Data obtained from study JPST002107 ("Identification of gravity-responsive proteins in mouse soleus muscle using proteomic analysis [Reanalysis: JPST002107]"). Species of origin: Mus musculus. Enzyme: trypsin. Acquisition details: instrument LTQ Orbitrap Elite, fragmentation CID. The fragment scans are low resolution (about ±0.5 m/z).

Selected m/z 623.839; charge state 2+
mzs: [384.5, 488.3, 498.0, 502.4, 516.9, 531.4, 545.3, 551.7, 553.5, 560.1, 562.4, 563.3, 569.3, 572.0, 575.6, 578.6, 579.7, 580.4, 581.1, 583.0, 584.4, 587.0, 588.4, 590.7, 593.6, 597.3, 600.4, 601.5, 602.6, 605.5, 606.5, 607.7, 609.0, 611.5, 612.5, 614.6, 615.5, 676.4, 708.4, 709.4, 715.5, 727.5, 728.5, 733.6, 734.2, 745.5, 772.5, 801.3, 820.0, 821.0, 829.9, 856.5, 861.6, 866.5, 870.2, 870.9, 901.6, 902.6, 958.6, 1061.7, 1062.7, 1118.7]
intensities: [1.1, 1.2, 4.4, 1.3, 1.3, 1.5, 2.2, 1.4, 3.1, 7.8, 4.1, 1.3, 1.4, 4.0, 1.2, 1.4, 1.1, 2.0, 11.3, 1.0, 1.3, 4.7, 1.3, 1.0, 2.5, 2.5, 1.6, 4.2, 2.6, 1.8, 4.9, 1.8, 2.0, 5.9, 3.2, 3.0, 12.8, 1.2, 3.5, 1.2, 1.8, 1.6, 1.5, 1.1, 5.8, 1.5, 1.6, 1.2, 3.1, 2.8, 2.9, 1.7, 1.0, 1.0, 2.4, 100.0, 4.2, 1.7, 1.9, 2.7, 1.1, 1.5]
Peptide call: K(+57.02)C(+57.02)SVNLANKR
Assignment confidence: 0.25
Could also be: (+57.02)-KC(+57.02)SVNLANKR (confidence 0.10); anything else (confidence 0.65)
Localization is not certain.
Precursor neutral mass: 1245.663 Da
Annotation (first sequence): 601.5 -> y(5); 901.6 -> y(8); 902.6 -> y(8) isotope; 1061.7 -> y(9); 1062.7 -> y(9) isotope